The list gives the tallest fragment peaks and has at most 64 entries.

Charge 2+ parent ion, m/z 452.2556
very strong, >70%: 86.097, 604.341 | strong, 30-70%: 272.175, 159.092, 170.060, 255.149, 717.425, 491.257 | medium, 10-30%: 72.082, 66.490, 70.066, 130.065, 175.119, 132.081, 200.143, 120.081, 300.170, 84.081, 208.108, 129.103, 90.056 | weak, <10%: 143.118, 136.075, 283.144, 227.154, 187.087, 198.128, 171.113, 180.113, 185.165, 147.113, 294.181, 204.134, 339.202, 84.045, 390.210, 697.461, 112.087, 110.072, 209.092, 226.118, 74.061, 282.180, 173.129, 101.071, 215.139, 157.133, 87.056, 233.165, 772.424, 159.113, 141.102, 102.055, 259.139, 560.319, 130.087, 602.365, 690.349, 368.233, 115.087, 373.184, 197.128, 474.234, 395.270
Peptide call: WLITNTR
Reliability: weak, 50%
Next best: WIITNTR, weak, 50%
The I/L forms fit the peaks equally well.
Fragment assignments (best match): 74.06 immonium T, 86.10 immonium L/I, 87.06 immonium N, 112.09 immonium R-NH3, 159.09 immonium W, 175.12 y1+, 197.13 internal IT-H2O, 215.14 internal IT, 259.14 y2-NH3+, 272.18 a2+, 300.17 b2+, 373.18 y3-NH3+, 390.21 y3+, 474.23 y4-NH3+, 491.26 y4+, 604.34 y5+, 717.43 y6+

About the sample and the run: The sample is from Myxococcus xanthus DK 1622. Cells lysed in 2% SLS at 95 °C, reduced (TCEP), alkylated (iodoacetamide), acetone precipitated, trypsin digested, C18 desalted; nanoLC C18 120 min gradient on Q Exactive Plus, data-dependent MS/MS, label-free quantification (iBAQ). Experimental condition: strain: DK1622 derivative. The digest was prepared with trypsin.